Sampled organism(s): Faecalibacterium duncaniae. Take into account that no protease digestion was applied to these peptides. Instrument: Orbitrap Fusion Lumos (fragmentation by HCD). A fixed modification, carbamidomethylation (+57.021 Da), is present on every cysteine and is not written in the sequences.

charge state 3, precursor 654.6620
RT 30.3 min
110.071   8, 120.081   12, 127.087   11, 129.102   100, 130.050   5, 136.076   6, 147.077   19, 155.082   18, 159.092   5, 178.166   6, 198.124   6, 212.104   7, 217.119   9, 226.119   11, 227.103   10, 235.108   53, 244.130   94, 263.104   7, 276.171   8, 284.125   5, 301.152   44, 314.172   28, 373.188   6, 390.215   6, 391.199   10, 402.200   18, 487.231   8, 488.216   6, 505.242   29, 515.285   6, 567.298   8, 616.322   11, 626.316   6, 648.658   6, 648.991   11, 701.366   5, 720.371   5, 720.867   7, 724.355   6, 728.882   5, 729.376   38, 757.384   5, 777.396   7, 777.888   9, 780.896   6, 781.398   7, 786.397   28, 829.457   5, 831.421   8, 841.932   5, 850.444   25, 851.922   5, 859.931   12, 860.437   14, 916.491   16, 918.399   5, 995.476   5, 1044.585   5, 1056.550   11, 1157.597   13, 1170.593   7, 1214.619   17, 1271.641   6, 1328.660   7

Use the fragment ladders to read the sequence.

The precursor ion at m/z 654.6620 carries charge 3+, so its neutral mass is 1960.964 Da.

Starting from water plus a proton (19.018), the y series reads from the C-terminus:
y1 147.077: +128.059 = Q
y2 244.130: +97.053 = P
y3 301.152: +57.022 = G
y4 402.200: +101.048 = T
y5 515.285: +113.085 = L/I
y6 701.366: +186.081 = W
y7 829.457: +128.091 = K
y8 916.491: +87.034 = S
y9 1044.585: +128.094 = K
Last y ion to MH+: 917.39 = an open gap

Reading the b ions from the N-terminus, with a proton (1.007) as the start:
b2 263.104: +262.097 = a gap that may be D + F, or M + M (this step gives no order)
b3 391.199: +128.095 = K
b4 505.242: +114.043 = N
b 918.399: +413.157 = an open gap

Reading, N- to C-terminus: [262.097 Da]KN[413.157 Da]KSKWLTGPQ (unresolved stretches are given as masses). Each L may be isoleucine.

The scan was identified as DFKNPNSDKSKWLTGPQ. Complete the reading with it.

262.097 Da is DF, whose residues add up to 262.095.
413.157 Da is PNSD, whose residues add up to 413.155.
Whole peptide: calculated 1960.964 Da, measured 1960.964.

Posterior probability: 99%
Peak assignments: Imm-F = 120.081 | GP-CO internal = 127.087 | y1-NH3 = 130.050 | y1 = 147.077 | GP internal = 155.082 | Imm-W = 159.092 | NP internal = 212.104 | y2-H2O = 226.119 | y2-NH3 = 227.103 | a2 = 235.108 | y2 = 244.130 | b2 = 263.104 | FK internal = 276.171 | y3-NH3 = 284.125 | y3 = 301.152 | b3-H2O = 373.188 | FKN internal = 390.215 | b3 = 391.199 | y4 = 402.200 | b4-H2O = 487.231 | b4-NH3 = 488.216 | b4 = 505.242 | y5 = 515.285 | y15+++ = 567.298 | y16+++ = 616.322 | prec-H2O+++ = 648.658 | prec-NH3+++ = 648.991 | y6 = 701.366 | y13-H2O++ = 720.371 | y13-NH3++ = 720.867 | b12++ = 724.355 | y13++ = 729.376 | y14-H2O++ = 777.396 | y14-NH3++ = 777.888 | b13++ = 780.896 | b13++ iso1 = 781.398 | y14++ = 786.397 | y7 = 829.457 | b14++ = 831.421 | y15-NH3++ = 841.932 | y15++ = 850.444 | b15++ = 859.931 | b15++ iso1 = 860.437 | y8 = 916.491 | b8 = 918.399 | y9 = 1044.585